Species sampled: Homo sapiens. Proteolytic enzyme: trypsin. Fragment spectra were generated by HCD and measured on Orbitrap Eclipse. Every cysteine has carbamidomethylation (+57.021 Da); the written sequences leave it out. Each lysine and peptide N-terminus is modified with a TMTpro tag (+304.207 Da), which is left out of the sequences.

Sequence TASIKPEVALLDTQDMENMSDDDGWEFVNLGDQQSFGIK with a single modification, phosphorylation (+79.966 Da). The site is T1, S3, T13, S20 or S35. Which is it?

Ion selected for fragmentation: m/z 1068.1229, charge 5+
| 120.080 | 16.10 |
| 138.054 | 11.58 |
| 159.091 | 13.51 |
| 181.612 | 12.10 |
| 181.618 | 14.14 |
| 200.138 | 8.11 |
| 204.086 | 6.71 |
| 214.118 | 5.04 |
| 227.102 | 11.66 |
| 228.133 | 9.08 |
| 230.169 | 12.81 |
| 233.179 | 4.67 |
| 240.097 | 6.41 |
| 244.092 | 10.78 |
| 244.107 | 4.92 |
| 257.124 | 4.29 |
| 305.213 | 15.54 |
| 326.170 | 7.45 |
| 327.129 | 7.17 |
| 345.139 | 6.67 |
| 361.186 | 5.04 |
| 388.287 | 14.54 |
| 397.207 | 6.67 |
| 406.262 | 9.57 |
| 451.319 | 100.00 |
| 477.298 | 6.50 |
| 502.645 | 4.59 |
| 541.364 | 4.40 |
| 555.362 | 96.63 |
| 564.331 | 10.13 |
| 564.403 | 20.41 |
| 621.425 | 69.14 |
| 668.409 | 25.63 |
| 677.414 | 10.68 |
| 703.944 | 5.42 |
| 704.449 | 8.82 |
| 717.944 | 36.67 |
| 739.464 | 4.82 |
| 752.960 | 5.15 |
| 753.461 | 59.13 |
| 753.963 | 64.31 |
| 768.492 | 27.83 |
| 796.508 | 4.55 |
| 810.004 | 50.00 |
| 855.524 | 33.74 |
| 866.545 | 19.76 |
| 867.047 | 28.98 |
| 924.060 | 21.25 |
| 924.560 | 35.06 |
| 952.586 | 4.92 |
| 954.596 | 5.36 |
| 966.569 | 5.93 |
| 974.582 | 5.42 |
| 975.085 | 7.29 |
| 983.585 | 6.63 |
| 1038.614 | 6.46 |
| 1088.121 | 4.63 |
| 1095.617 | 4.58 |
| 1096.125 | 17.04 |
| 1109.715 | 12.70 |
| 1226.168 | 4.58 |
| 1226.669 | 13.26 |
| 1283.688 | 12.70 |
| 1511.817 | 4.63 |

A fit to b(13)^2+ at 974.582, b(14)^2+ at 1038.614 and b(15)^2+ at 1096.125 is obtained with S20 and not with T13. Supporting ion data: y(5) at 855.524, y(8) at 1226.669 and y(9) at 1283.688. Fit: S20, not S35. b(5)^2+ at 555.362, b(9)^2+ at 753.461 and b(10)^2+ at 810.004 will fit S20 but will not fit S3. The modification resides on S20; written in full, TASIKPEVALLDTQDMENMS[+79.9663]DDDGWEFVNLGDQQSFGIK.

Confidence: 0.99
Explained peaks: 120.08: Imm-F, 159.09: Imm-W, 200.14: internal-NL-28, 214.12: internal-VN, 227.10: internal-PE, 228.13: internal-NL, 244.09: internal-QD, 244.11: internal-GW, 257.12: internal-QQ, 305.21: whole tag, 326.17: internal-PEV, 327.13: internal-DTQ-18, 345.14: internal-DTQ, 361.19: internal-FVN, 397.21: internal-PEVA, 406.26: b(1), 451.32: y(1), 477.30: b(2), 555.36: b(5)^2+, 564.33: b(3), 564.40: y(2), 621.43: y(3), 668.41: b(7)^2+, 677.41: b(4), 717.94: b(8)^2+, 753.46: b(9)^2+, 753.96: b(9)^2+ 13C, 768.49: y(4), 810.00: b(10)^2+, 855.52: y(5), 866.55: b(11)^2+, 867.05: b(11)^2+ 13C, 924.06: b(12)^2+, 924.56: b(12)^2+ 13C, 974.58: b(13)^2+, 975.09: b(13)^2+ 13C, 983.59: y(6), 1038.61: b(14)^2+, 1096.13: b(15)^2+, 1109.72: b(5), 1226.17: b(17)^2+, 1226.67: y(8), 1283.69: y(9)